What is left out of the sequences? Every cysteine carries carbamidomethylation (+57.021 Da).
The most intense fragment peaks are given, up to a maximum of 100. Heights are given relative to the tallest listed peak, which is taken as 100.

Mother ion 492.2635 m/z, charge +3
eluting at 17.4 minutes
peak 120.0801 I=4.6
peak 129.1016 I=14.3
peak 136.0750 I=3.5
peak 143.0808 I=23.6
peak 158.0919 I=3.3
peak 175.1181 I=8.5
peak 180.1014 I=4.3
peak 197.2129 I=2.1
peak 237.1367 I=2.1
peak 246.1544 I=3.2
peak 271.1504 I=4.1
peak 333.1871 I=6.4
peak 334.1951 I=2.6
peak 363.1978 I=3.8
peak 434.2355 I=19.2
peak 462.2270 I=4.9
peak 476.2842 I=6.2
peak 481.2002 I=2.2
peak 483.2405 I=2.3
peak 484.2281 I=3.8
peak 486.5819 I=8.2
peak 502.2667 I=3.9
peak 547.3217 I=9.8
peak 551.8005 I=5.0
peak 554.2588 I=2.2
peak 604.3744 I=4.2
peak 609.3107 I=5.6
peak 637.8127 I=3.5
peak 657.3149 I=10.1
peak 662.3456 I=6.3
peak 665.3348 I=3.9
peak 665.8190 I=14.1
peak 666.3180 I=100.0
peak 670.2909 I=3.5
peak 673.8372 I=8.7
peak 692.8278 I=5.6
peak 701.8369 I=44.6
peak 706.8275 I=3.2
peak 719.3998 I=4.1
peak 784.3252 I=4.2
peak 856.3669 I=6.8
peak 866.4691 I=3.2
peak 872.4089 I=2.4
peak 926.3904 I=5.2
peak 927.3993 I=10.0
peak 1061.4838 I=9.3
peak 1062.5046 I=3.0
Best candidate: KEDVHFDKITSR [high]
Modifications: none; Molecular formula: C64H103N19O21; Monoisotopic mass: 1473.7576 Da; Matched intensity: 15%; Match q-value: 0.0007; Species: Caenorhabditis elegans; Measured neutral mass: 1473.769 Da; Order not shown by the fragments: E2-D3, T10-S11
Peaks accounted for: y(11)++ (673.8372) | y(1) (175.1181) | precursor-NH3+++ (486.5819) | y(4) (476.2842) | y(9)++ (551.8005) | immonium F (120.0801) | y(5) (604.3744) | y(6) (719.3998) | y(8)++ (502.2667) | y(3) (363.1978) | y(1)-NH3 (158.0919) | y(7) (866.4691)

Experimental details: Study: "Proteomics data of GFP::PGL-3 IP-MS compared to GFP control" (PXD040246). The sample derives from Caenorhabditis elegans. Sample conditions: material: embryos; treatment: heat stress (26 °C); extract: GFP-Trap immunoprecipitation. The peptides result from digestion with trypsin. Instrument: Orbitrap Exploris 480 (fragmentation by HCD).